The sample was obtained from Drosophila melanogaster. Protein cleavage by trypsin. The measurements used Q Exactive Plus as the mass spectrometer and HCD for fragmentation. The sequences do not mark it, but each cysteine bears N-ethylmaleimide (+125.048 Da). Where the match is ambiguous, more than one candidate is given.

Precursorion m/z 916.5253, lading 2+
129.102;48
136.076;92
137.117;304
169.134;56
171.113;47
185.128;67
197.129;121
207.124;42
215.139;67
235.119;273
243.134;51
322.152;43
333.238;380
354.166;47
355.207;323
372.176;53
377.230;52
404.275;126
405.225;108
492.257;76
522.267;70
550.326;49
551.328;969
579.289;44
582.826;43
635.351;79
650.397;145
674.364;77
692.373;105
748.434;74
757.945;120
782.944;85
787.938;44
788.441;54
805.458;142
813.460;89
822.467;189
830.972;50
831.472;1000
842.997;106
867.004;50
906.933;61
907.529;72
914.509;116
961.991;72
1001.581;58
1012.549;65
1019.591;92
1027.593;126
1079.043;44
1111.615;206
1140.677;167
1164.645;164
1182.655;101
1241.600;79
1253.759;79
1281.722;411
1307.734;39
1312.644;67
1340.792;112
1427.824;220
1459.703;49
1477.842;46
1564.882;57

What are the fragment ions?
831.472,y15++
551.328,y5
1281.722,b12
333.238,int(PVK(+8))
355.207,y3
235.119,int(PH)
1427.824,y13
822.467,y15-H2O++
1140.677,y10
1164.645,b11-H2O
650.397,y6
805.458,b8
1027.593,y9
404.275,int(PVK(+8)A)
197.129,int(VP)
914.509,y8
1340.792,y12
405.225,b4
842.997,b16++
692.373,b7
1182.655,b11
136.076,imm Y
1019.591,b10
813.460,y7
782.944,y14++
1253.759,y11
635.351,int(PHSSII)
674.364,b7-H2O
492.257,b5
522.267,int(PHSSI)
215.139,int(LT)
1001.581,b10-H2O
1564.882,y14
169.134,int(VP-CO)
377.230,a4
171.113,b2
1477.842,b14
579.289,b6
582.826,b11-H2O++
322.152,int(PHS)
207.124,int(PH-CO)

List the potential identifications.
VAPHSSIILTYVPVK(+8)AE - firm, 99%